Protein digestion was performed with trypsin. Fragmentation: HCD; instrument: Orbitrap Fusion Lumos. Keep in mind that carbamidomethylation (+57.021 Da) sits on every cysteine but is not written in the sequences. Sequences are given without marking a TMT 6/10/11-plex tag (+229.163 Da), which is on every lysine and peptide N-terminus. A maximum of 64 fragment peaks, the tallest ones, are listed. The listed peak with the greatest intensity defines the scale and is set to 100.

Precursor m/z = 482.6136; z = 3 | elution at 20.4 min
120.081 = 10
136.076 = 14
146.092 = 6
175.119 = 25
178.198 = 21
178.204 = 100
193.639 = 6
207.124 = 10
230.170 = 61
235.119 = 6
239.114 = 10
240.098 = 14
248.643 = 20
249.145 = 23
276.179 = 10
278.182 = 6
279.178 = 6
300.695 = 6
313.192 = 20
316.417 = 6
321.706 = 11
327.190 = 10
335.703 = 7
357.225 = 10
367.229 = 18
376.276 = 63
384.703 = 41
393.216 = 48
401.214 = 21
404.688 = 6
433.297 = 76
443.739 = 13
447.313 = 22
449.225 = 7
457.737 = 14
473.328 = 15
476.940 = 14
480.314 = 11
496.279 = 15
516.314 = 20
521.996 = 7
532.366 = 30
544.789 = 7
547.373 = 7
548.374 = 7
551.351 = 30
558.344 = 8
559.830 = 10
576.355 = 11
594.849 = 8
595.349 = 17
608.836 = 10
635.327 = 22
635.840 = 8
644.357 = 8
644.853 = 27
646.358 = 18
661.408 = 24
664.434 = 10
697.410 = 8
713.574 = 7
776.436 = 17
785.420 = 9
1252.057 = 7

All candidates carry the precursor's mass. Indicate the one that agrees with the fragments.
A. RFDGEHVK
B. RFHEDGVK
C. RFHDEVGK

Option C, RFHDEVGK.

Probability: 99%
Fragment annotation: 433.297 = y2, 376.276 = y1, 230.170 = whole tag, 393.216 = b4^2, 384.703 = b4-NH3^2, 532.366 = y3, 661.408 = y4, 516.314 = b2-NH3, 776.436 = y5, 476.940 = prec-NH3^3, 457.737 = b5^2, 120.081 = F immonium, 327.190 = b3-NH3^2, 785.420 = b4, 335.703 = b3^2, 449.225 = b5-NH3^2, 193.639 = b1^2